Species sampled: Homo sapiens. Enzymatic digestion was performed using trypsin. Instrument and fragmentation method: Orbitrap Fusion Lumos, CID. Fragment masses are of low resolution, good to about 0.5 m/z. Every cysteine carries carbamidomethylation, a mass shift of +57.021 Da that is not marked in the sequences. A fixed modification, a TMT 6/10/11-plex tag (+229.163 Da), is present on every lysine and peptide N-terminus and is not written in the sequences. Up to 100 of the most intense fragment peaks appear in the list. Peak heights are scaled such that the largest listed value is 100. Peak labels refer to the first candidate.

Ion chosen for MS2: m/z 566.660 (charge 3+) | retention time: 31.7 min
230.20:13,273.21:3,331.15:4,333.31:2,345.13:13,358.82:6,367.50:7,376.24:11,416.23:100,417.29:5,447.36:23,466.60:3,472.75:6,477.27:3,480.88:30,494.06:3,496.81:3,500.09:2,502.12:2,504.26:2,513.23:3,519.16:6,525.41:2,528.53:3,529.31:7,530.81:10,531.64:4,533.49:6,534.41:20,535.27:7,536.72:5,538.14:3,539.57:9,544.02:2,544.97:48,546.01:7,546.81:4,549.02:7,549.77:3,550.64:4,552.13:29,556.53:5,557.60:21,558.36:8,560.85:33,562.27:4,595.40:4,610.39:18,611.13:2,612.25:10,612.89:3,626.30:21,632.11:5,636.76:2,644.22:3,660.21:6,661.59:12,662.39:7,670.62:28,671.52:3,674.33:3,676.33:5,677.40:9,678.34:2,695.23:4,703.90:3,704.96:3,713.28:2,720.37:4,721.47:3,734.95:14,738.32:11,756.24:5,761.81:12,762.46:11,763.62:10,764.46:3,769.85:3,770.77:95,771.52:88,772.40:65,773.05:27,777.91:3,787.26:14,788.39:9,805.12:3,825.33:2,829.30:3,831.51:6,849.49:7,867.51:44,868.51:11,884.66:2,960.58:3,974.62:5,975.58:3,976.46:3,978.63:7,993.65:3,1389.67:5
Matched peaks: y1 = 376.24, y2 = 447.36, y3 = 610.39, y4 = 738.32, y5 = 867.51, y7^2 = 670.62, b3 = 831.51, b3^2 = 416.23, b4 = 960.58, b4^2 = 480.88, b5^2 = 544.97, b6^2 = 626.30, a1 = 331.15, y7-18^2 or b7^2 = 661.59, prec-18^3 = 560.85, y5 iso1 = 868.51
Possible identities:
- EKDEQYAK | confident
Mods: only the fixed ones | Chemical formula: C67[13C]12H127N14[15N]3O23 | Cleavages seen: 6 of 7 | Organism: Homo sapiens | Neutral mass: 1696.958 Da | Residues the ladder does not order: K2-D3